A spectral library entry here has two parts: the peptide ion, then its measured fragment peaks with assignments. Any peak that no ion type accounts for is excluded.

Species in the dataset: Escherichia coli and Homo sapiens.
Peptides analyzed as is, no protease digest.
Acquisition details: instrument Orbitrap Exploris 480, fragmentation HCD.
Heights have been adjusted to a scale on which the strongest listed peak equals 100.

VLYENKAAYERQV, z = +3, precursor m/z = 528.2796
136.076  44 = immonium Y
185.165  100 = a2
213.160  46 = b2
539.786  18 = y9^2
677.324  17 = y5-NH3
685.839  49 = y11^2
694.353  29 = y5
742.382  18 = y12^2
765.389  55 = y6
836.428  70 = y7
1078.562  20 = y9
Confidence: 99%